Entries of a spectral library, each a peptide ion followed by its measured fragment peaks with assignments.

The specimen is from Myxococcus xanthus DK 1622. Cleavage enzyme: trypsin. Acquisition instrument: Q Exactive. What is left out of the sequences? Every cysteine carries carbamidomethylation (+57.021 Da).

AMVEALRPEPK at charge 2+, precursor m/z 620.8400
• 86.097 (26) "imm L/I"
• 101.108 (5) "imm K"
• 110.072 (8)
• 120.082 (6)
• 127.087 (39)
• 129.103 (29) "y1-18"
• 130.087 (7) "y1-17"
• 147.113 (16) "y1"
• 155.082 (19)
• 175.090 (54) "a2"
• 175.118 (12)
• 201.125 (7) "int. VE-28"
• 203.085 (64) "b2"
• 203.122 (7)
• 226.119 (37)
• 226.153 (11) "y2-18"
• 229.120 (9) "int. VE"
• 237.126 (7)
• 244.166 (60) "y2"
• 269.108 (7)
• 294.148 (6)
• 302.153 (13) "b3"
• 347.232 (7)
• 367.163 (11)
• 391.198 (100)
• 470.264 (13) "y4"
• 519.800 (23) "y9^2"
• 585.326 (11) "y10^2"
• 589.308 (5)
• 626.366 (6) "y5"
• 739.445 (14) "y6"
• 771.417 (11) "b7"
• 795.439 (9)
• 810.480 (24) "y7"
• 817.422 (6)
• 921.524 (7) "y8-18"
• 939.526 (43) "y8"
• 969.529 (7)
• 997.514 (24) "b9"
• 1038.597 (32) "y9"
Assignment confidence: 99%

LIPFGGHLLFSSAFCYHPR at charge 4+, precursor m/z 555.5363
• 169.134 (77)
• 175.119 (29) "y1"
• 197.129 (32)
• 199.181 (100) "a2"
• 209.103 (8)
• 217.134 (9)
• 227.103 (8)
• 227.176 (23) "b2"
• 260.197 (15)
• 268.166 (8)
• 272.172 (70) "y2"
• 305.160 (25)
• 322.187 (8)
• 341.146 (22)
• 352.698 (8) "b7-18^2"
• 355.160 (8)
• 361.701 (7) "b7^2"
• 399.181 (7)
• 407.267 (7)
• 409.230 (27) "y3"
• 442.192 (15)
• 496.229 (40) "int. PFGGH"
• 507.299 (7)
• 518.310 (18)
• 572.292 (25) "y4"
• 593.343 (27)
• 609.315 (22) "int. PFGGHL"
• 655.333 (15)
• 704.389 (8) "b7-18"
• 706.430 (17)
• 722.398 (15) "b7"
• 732.324 (38) "y5"
• 843.484 (13)
• 851.458 (19)
• 879.392 (28) "y6"
• 914.529 (51)
• 1013.589 (7)
• 1037.454 (8) "y8"
• 1124.498 (16) "y9"
• 1271.577 (14)
Assignment confidence: 99%

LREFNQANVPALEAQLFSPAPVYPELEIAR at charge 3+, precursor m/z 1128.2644
• 282.181 (6) "int. PAL"
• 360.193 (4) "int. PVY"
• 411.224 (12) "int. PALE"
• 442.230 (3) "int. LEAQ"
• 482.261 (8) "int. PALEA"
• 499.288 (5)
• 593.827 (16) "y10^2"
• 601.368 (3) "y5"
• 610.320 (17) "int. PALEAQ"
• 677.366 (3) "b12^2"
• 677.871 (7) "y12^2"
• 721.386 (5) "y13^2"
• 723.403 (7)
• 741.889 (7) "b13^2"
• 777.407 (6) "b14^2"
• 785.918 (4) "y14-18^2"
• 788.404 (4) "b6"
• 827.461 (30) "y7"
• 841.436 (8) "b15^2"
• 859.443 (5) "b7"
• 897.979 (10) "b16^2"
• 957.502 (4)
• 973.485 (8) "b8"
• 990.525 (15) "y8"
• 1044.558 (15) "a9"
• 1072.553 (55) "b9"
• 1186.647 (43) "y10"
• 1240.644 (7) "b11"
• 1257.683 (9) "y11"
• 1353.729 (8) "b12"
• 1354.737 (100) "y12"
• 1441.770 (44) "y13"
• 1482.770 (9) "b13"
• 1553.807 (8) "b14"
• 1588.839 (34) "y14"
• 1681.872 (7) "b15"
• 1701.920 (7) "y15"
• 1794.946 (5) "b16"
• 1942.025 (6) "b17"
• 2029.068 (8)
Assignment confidence: 99%

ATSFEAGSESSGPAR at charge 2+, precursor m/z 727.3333
• 120.081 (26) "imm F"
• 136.076 (27)
• 145.097 (15) "a2"
• 155.081 (12) "b2-18"
• 171.077 (7)
• 173.093 (18) "b2"
• 175.119 (12) "y1"
• 192.102 (18)
• 207.113 (29) "int. SF-28"
• 224.104 (11)
• 235.108 (20) "int. SF"
• 237.123 (22)
• 242.113 (32) "b3-18"
• 247.107 (15)
• 260.124 (7) "b3"
• 265.117 (11)
• 277.117 (15) "int. FE"
• 346.139 (7) "int. SFE-18"
• 361.188 (11)
• 364.150 (9) "int. SFE"
• 400.229 (9) "y4"
• 487.263 (8) "y5"
• 574.293 (23) "y6"
• 694.349 (8)
• 703.338 (17) "y7"
• 758.349 (9)
• 790.367 (22) "y8"
• 795.396 (13)
• 847.388 (95) "y9"
• 859.402 (13)
• 918.426 (100) "y10"
• 923.455 (7)
• 1029.449 (10) "y11-18"
• 1038.473 (10)
• 1047.467 (46) "y11"
• 1102.484 (7)
• 1125.516 (13)
• 1189.527 (11)
• 1194.522 (14)
• 1281.567 (16) "y13"
Assignment confidence: 99%